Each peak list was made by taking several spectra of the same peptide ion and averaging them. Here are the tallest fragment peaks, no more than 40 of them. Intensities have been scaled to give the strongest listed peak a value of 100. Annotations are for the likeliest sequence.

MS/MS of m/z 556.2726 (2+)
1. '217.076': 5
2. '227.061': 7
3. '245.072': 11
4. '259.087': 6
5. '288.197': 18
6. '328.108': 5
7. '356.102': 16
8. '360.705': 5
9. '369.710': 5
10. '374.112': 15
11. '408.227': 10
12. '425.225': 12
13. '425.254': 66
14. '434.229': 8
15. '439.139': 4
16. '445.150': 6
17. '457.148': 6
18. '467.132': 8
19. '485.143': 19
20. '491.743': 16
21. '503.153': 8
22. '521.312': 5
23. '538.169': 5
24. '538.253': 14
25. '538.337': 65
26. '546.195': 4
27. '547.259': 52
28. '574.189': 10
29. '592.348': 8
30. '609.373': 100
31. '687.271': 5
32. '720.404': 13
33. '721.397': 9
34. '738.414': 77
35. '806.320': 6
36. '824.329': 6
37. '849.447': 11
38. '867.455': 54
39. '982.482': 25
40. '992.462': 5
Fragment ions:
a2: 217.076
b2-H2O: 227.061
b2: 245.072
internal-EE: 259.087
y2: 288.197
b3-H2O: 356.102
y6-H2O 2+: 360.705
y6 2+: 369.710
b3: 374.112
y3-NH3: 408.227
y7-H2O 2+: 425.225
y3: 425.254
y7 2+: 434.229
internal-DEEA: 445.150
b4-H2O: 485.143
y8 2+: 491.743
b4: 503.153
y4-NH3: 521.312
y4: 538.337
a5: 546.195
precursor-H2O 2+: 547.259
b5: 574.189
y5-NH3: 592.348
y5: 609.373
b6: 687.271
y6-H2O: 720.404
y6-H2O 13C: 721.397
y6: 738.414
b7-H2O: 806.320
b7: 824.329
y7-H2O: 849.447
y7: 867.455
y8: 982.482
Suggested sequence: EDEEALHLR [secure]
PTMs: none
Molecular formula: C46H74N14O18
Theoretical neutral mass: 1110.5306 Da
Cleavages seen: 7 of 8

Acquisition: Sampled organism(s): Zea mays. Dissociation method: CID.